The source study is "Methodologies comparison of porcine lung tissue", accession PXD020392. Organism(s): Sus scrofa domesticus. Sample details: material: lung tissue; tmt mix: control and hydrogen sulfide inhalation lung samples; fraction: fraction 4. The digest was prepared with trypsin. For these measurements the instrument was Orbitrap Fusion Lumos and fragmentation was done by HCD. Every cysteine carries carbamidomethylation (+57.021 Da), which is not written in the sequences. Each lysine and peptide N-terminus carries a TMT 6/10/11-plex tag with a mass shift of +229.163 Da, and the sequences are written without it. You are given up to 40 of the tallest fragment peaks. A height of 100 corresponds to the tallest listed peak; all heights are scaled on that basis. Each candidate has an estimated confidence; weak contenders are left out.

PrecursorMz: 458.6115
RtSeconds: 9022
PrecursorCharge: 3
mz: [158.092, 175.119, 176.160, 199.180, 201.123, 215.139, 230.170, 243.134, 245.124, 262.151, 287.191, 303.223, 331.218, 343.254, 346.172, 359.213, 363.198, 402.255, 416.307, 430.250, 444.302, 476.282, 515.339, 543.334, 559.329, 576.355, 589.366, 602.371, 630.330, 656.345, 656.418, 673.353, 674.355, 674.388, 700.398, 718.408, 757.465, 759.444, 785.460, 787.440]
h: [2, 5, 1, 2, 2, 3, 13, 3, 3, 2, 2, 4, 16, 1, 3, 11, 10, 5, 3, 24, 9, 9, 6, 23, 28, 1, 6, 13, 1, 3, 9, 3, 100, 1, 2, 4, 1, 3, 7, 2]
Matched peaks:
- 175.119: y1 +R
- 262.151: y2 +S
- 363.198: y3 +T
- 476.282: y4 +I
- 589.366: y5 +L
- 718.408: y6 +E
- 359.213: b1 +E
- 430.250: b2 +A
- 543.334: b3 +I
- 656.418: b4 +L
- 785.460: b5 +E
- 158.092: y1-NH3
- 245.124: y2-NH3
- 346.172: y3-NH3
- 700.398: y6-H2O
- 331.218: a1
- 402.255: a2
- 515.339: a3
- 757.465: a5
- 215.139: internal-IT
- 243.134: internal-LE
- 230.170: cleaved tag
Candidate: EAILELITSR, probability 99%
Molecular formula: C58[13C]4H109N14[15N]O19
Error: -0.1 ppm
Matched intensity: 48%
Bond coverage: 9 of 9
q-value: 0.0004
Stretches of unproven order: none